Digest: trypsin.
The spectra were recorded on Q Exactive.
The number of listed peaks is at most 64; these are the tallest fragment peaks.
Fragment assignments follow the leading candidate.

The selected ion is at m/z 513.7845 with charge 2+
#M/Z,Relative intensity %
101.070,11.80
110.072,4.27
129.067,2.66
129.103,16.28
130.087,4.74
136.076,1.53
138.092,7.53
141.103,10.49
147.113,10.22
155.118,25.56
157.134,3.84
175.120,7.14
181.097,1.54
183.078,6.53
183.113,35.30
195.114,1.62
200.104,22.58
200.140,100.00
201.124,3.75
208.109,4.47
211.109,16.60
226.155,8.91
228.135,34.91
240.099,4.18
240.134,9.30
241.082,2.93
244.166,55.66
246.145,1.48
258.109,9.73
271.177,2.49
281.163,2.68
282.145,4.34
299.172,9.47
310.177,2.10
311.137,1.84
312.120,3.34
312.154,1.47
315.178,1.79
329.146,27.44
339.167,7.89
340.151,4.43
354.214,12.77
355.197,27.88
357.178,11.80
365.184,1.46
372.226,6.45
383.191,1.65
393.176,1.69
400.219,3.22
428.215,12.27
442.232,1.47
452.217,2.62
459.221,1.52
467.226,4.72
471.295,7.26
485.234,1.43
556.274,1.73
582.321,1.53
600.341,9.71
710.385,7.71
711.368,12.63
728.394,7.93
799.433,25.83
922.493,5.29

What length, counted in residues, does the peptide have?
It has 9 residues.

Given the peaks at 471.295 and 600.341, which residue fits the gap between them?
The residue matching the gap of 129.046 is glutamate (E), residue mass 129.043.

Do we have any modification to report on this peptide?
No, none to report.

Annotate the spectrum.
147.113 y1 +K; 244.166 y2 +P; 372.226 y3 +Q; 471.295 y4 +V; 600.341 y5 +E; 728.394 y6 +Q; 799.433 y7 +A; 400.219 y7^2; 228.135 b2 +NL; 299.172 b3 +A; 556.274 b5 +QE; 129.103 y1-H2O; 130.087 y1-NH3; 226.155 y2-H2O; 354.214 y3-H2O; 355.197 y3-NH3; 582.321 y5-H2O; 710.385 y6-H2O; 711.368 y6-NH3; 211.109 b2-NH3; 281.163 b3-H2O; 282.145 b3-NH3; 200.140 a2; 271.177 a3; 200.104 int AQ; 240.099 int QE-H2O; 258.109 int QE; 311.137 int AQE-H2O; 329.146 int AQE; 339.167 int QEV-H2O; 357.178 int QEV; 428.215 int AQEV; 442.232 int LAQE; 485.234 int QEVQ; 101.070 immonium Q

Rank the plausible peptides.
NLAQEVQPK (99%)